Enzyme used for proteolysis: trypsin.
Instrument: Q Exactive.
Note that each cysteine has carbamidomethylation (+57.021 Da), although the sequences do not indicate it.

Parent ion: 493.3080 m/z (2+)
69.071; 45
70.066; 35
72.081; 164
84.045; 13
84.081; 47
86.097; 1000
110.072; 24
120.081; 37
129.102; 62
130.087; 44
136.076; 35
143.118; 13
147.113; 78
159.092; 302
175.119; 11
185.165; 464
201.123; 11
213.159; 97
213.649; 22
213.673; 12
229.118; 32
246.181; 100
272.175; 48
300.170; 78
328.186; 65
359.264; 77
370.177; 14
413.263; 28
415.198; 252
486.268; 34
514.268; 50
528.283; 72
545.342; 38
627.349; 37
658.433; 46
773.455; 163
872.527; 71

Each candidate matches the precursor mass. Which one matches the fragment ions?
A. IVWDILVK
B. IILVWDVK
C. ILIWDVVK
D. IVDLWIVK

IVDLWIVK, labeled D. A count of matched b and y ions gives 8 for A, 3 for B, 3 for C and 10 for D.

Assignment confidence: near certain
Matched peaks: y1 +K = 147.113, y2 +V = 246.181, y3 +I = 359.264, y4 +W = 545.342, y5 +L = 658.433, y6 +D = 773.455, y7 +V = 872.527, b2 +IV = 213.159, b3 +D = 328.186, b5 +LW = 627.349, y1-H2O = 129.102, y1-NH3 = 130.087, a2 = 185.165, int DL-CO = 201.123, int DL = 229.118, int LW-CO = 272.175, int LW = 300.170, int DLW = 415.198, int VDLW = 514.268, int DLWI = 528.283, imm V = 72.081, imm K-NH3 = 84.081, imm L/I = 86.097, imm W = 159.092